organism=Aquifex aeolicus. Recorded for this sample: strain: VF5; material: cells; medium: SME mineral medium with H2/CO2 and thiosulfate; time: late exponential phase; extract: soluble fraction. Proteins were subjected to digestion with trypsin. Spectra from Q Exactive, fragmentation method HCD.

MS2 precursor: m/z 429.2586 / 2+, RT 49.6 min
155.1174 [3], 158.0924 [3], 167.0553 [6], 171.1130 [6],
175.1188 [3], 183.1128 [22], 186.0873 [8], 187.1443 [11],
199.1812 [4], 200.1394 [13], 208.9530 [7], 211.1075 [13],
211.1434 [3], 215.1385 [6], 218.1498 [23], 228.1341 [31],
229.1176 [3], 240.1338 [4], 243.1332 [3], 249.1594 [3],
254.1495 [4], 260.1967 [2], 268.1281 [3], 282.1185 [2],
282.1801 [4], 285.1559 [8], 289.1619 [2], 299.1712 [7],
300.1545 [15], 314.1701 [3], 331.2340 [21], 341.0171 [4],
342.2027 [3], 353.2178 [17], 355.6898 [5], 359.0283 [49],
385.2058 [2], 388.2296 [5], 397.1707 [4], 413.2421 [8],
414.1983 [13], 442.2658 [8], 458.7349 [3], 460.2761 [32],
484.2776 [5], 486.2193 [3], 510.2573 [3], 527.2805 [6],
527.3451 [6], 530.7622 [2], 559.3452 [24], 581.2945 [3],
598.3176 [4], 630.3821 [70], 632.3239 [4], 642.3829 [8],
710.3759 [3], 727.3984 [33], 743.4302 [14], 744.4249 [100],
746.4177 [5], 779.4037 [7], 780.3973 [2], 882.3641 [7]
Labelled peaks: internal NA-CO (158.0924); internal AV (171.1130); internal NA (186.0873); a2 (200.1394); b2-NH3 (211.1075); internal EL-CO (215.1385); y2 (218.1498); b2 (228.1341); internal VE (229.1176); internal EL (243.1332); internal NAV (285.1559); b3 (299.1712); internal AVE (300.1545); internal ELA (314.1701); y3 (331.2340); internal VEL (342.2027); internal AVEL (413.2421); internal NAVE (414.1983); y4-H2O (442.2658); y4 (460.2761); b5-NH3 (510.2573); b5 (527.2805); y5 (559.3452); y6 (630.3821); y7-NH3 (727.3984); y7 (744.4249)
Candidate: INAVELAK
Certainty: 0.99
Elemental formula: C38H68N10O12
Calculated mass: 856.5018 Da
Matched intensity: 65%
Cleavages seen: 6 of 7
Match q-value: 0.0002
Neutral mass: 856.503 Da
Residues whose order the peaks leave open: A7-K8